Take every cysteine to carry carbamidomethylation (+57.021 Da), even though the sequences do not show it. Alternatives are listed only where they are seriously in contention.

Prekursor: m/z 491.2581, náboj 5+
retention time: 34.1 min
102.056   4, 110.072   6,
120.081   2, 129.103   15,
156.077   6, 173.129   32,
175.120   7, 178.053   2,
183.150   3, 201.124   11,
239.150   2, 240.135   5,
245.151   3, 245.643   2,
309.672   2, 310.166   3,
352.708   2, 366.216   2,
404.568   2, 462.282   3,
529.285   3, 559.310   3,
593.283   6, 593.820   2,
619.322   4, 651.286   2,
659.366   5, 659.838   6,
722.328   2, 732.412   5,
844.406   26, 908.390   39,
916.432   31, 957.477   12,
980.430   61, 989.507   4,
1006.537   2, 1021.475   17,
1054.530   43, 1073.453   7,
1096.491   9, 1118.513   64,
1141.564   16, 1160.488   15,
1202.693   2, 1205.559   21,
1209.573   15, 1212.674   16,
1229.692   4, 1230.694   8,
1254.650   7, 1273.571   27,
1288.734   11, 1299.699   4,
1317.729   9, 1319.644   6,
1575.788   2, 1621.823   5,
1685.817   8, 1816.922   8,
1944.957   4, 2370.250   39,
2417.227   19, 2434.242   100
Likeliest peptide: QKLHELQEKLSPLGEEM(ox)RDR [near certain, 99%]
PTMs: oxidation on M17 | Calculated mass: 2451.2540 Da | Precursor mass error: +0.0 ppm | Taxon: Homo sapiens
Fragment ions:
| m/z | ion |
|---|---|
| 102.056 | Imm-E |
| 110.072 | Imm-H |
| 120.081 | b2-H2O++ |
| 175.120 | y1 |
| 239.150 | b2-H2O |
| 240.135 | b2-NH3 |
| 245.151 | b4-H2O++ |
| 245.643 | b4-NH3++ |
| 309.672 | b5-H2O++ |
| 310.166 | b5-NH3++ |
| 366.216 | b6-H2O++ |
| 529.285 | y4-CH4SO |
| 559.310 | b9-NH3++ |
| 593.283 | y4 |
| 619.322 | b5-NH3 |
| 659.366 | b11-NH3++ |
| 722.328 | y5 |
| 732.412 | b6-NH3 |
| 908.390 | y7 |
| 957.477 | y8-CH4SO |
| 989.507 | b8-NH3 |
| 1006.537 | b8 |
| 1021.475 | y8 |
| 1054.530 | y9-CH4SO |
| 1141.564 | y10-CH4SO |
| 1205.559 | y10 |
| 1229.692 | b10-H2O |
| 1230.694 | b10-NH3 |
| 1254.650 | y11-CH4SO |
| 1317.729 | b11-NH3 |
| 1575.788 | y13 |
| 1685.817 | y14-H2O |
| 1816.922 | y15 |

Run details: In terms of species, the sample is from Homo sapiens. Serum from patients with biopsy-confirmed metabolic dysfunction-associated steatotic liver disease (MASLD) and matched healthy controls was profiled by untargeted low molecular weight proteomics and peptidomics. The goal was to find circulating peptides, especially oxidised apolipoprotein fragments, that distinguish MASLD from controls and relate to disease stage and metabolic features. Protease: none. MS used: Q Exactive.